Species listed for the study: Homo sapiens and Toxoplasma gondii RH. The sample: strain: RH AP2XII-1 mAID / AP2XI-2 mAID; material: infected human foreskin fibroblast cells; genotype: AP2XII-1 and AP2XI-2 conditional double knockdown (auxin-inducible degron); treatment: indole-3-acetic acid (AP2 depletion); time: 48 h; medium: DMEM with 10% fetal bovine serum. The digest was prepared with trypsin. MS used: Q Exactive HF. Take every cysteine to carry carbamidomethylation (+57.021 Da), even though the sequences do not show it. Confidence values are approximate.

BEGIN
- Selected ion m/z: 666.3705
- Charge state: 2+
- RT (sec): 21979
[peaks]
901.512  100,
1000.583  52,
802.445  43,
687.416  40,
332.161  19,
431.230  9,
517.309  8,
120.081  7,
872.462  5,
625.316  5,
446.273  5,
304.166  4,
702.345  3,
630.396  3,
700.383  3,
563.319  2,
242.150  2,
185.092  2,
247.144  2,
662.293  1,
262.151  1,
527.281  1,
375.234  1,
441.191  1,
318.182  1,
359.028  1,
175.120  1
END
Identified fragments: 175.12 [y1 +R], 262.15 [y2 +S], 375.23 [y3 +L], 446.27 [y4 +A], 517.31 [y5 +A], 630.40 [y6 +L], 687.42 [y7 +G], 802.45 [y8 +D], 901.51 [y9 +V], 1000.58 [y10 +V], 185.09 [b2 +(ac)-AA], 332.16 [b3 +F], 431.23 [b4 +V], 702.35 [b7 +VDG], 304.17 [a3], 242.15 [internal-GLA], 247.14 [internal-FV], 318.18 [internal-AFV], 120.08 [imm F]
Interpretation: (ac)-AAFVVDGLAALSR, very high, 99%
Explained intensity: 94%
Bonds covered: 11 of 12
From protein: TLC domain protein (BN1205_103600, B9QJK9)
Protein positions: 2-14
Organism: Toxoplasma gondii
Measured neutral mass: 1330.726 Da
Residues whose order the peaks leave open: A1-A2